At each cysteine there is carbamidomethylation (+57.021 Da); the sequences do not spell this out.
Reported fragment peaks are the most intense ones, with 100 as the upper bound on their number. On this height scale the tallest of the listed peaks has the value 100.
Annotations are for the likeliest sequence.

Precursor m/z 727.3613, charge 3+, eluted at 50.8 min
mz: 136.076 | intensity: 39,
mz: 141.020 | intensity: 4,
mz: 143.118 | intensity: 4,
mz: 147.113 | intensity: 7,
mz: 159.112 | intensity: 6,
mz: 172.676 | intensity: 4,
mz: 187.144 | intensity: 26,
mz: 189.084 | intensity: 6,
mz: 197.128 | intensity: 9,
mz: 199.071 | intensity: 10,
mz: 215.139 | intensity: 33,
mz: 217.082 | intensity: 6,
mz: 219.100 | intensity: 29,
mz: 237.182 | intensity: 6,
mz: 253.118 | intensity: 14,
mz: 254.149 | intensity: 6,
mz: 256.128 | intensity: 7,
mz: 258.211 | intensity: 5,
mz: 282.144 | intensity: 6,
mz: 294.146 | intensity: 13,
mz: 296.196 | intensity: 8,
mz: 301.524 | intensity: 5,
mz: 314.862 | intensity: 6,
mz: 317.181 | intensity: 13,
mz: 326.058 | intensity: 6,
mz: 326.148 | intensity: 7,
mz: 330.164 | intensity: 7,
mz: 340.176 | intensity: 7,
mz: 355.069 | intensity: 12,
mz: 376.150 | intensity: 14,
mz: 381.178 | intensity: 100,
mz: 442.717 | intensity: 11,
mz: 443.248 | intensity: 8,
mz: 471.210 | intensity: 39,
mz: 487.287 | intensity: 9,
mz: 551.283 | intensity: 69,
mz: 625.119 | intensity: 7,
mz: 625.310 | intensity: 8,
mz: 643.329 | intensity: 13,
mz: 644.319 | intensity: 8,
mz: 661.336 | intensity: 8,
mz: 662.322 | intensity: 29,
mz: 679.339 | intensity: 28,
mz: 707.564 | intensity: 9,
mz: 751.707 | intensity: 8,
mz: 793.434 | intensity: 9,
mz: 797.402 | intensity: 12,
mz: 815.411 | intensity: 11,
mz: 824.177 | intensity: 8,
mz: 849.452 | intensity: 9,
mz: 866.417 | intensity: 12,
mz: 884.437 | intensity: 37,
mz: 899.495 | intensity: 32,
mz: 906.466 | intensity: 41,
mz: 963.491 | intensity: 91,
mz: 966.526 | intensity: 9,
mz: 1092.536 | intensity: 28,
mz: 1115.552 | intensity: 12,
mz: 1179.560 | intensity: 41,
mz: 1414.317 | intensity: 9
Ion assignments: 147.113: y1+, 187.144: a2+, 189.084: SE-CO internal, 197.128: b2-H2O+, 199.071: SE-H2O internal, 215.139: b2+, 217.082: SE internal, 294.146: y2+, 296.196: b3-H2O+, 317.181: y3-CH4SO+, 330.164: TVE internal, 340.176: y6++, 381.178: y3+, 443.248: b4+, 487.287: y5-CH4SO+, 551.283: y5+, 625.310: b6-H2O+, 643.329: b6+, 661.336: y6-H2O+, 662.322: y6-NH3+, 679.339: y6+, 797.402: b8-H2O+, 815.411: b8+, 849.452: y8+, 884.437: b9-H2O+, 899.495: y10-CH4SO+, 906.466: y9+, 963.491: y10+, 1092.536: y11+, 1179.560: y12+
Match: LTVEEATASVSEGGGLQGISM[Oxidation]K
Probability: 99%
Elemental formula: C90H154N24O36S
Theoretical neutral mass: 2179.0678 Da
Precursor error: -2.6 ppm
Bond coverage: 14 of 21
From protein: Calcium-dependent secretion activator 1 (CADPS, Q9ULU8)

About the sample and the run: Sample organism: Homo sapiens. Protease used: trypsin. Fragmentation by HCD.